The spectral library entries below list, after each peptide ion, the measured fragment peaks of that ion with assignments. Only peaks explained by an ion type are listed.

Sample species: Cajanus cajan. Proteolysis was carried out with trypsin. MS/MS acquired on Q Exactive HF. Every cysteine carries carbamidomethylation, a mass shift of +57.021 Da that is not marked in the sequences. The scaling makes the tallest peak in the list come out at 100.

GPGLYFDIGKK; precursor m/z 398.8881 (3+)
130.0861 10 y1-NH3
136.0756 100 imm Y
143.1180 31 int(GL-CO)
147.1127 22 y1
155.0813 33 b2
171.1130 9 int(GL)
186.1236 57 int(GK)
212.1031 20 b3
223.1601 4 y4²⁺
263.1025 4 int(FD)
268.1648 15 int(PGL)
275.2072 9 y2
283.1433 18 int(YF-CO)
286.1385 3 int(DIG)
297.1917 22 a4
299.2073 3 int(IGK)
311.1391 3 int(YF)
314.2186 4 y3-H2O
325.1862 8 b4
332.2289 44 y3
426.1670 15 int(YFD)
431.2292 5 int(PGLY)
435.7373 5 y7²⁺
445.3122 40 y4
460.2546 13 a5
488.2503 5 b5
539.2509 3 int(LYFD)
542.3290 3 y5-H2O
560.3398 36 y5
578.2971 4 int(PGLYF)
693.3231 4 int(PGLYFD)
707.4068 36 y6
870.4727 22 y7
Estimated confidence: 99%